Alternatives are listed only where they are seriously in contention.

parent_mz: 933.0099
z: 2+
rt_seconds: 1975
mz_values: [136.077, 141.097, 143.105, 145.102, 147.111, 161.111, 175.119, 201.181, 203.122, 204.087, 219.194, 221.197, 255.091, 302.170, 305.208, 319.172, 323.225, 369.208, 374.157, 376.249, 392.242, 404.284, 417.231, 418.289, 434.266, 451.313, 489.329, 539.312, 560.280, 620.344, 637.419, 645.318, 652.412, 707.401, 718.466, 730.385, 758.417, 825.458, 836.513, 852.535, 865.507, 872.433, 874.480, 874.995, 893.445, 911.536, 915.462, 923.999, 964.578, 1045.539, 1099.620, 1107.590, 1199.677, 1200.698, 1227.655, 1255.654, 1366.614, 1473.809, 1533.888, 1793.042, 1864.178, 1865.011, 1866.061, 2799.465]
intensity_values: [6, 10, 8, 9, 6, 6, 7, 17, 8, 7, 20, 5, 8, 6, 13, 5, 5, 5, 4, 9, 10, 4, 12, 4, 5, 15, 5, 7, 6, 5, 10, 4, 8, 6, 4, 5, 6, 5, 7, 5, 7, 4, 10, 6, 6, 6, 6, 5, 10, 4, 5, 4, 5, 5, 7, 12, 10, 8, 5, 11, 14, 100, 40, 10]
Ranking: {"(itraq8)-SFVQVQNILDQNR": "90%"}
PTMs: an iTRAQ 8-plex tag on the N-terminus
Chemical formula: C74[13C]7H133N24[15N]O25
Monoisotopic mass: 1864.0110 Da
Precursor mass error: -3.1 ppm
Explained intensity: 27%
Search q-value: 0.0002
From protein: Protein EARLY FLOWERING 4 domain-containing protein (Ahy_Scaffold9g108588, A0A444WNN2)
Position in protein: 35-47
Precursor neutral mass: 1864.005 Da
Order taken from the database: Q4-V5, Q6-N7, I8-N12
Marked peaks: y1 at 175.119, y6 at 758.417, y10 at 1227.655, y12 at 1473.809, b1 at 392.242, b2 at 539.312, b5 at 865.507, b7 at 1107.590, parent-H2O^2 at 923.999, parent at 1865.011

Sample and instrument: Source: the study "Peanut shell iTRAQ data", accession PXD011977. The sample material stems from Arachis hypogaea. The sample: run type: fraction series; material: shell; extract: high-pH reversed-phase peptide fraction; itraq channels: mixed treatment conditions. Peptides were produced with trypsin as the protease. Instrument: TripleTOF 5600.